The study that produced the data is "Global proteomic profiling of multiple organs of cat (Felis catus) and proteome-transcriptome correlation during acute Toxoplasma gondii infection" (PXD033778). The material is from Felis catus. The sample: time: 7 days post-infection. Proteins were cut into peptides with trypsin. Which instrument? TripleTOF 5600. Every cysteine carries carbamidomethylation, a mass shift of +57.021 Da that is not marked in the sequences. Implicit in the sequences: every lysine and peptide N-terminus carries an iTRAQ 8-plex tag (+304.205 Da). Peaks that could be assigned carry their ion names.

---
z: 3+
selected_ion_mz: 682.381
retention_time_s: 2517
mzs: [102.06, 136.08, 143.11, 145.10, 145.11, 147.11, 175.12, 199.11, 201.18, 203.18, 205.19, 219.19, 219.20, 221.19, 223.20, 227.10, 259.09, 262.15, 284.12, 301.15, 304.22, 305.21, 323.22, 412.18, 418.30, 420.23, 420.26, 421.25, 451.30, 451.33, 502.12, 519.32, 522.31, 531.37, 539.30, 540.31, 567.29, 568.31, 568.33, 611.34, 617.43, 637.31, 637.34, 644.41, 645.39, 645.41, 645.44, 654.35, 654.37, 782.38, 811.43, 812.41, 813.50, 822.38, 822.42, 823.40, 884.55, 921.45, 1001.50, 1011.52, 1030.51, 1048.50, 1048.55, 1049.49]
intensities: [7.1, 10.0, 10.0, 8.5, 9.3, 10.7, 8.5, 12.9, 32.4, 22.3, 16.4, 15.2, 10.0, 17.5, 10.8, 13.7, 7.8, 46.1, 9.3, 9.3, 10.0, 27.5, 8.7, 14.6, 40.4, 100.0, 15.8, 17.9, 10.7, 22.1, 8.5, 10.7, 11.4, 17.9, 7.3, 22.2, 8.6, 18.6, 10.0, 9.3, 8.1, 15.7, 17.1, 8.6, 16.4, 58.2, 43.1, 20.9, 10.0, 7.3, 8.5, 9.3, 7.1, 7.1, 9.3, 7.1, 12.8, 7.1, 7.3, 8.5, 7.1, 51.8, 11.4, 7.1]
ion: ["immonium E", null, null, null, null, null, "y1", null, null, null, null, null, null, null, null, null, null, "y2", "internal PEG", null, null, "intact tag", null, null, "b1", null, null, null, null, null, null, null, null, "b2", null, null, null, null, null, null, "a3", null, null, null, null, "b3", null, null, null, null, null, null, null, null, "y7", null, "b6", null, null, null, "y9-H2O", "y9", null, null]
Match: ILNPAAIPEGQFIDSR (confidence 0.99)
Mods: only the fixed ones | Chemical formula: C85[13C]7H149N24[15N]O27 | Share of listed intensity explained: 29% | Residues whose order the peaks leave open: P4-A6, P8-E9, G10-D14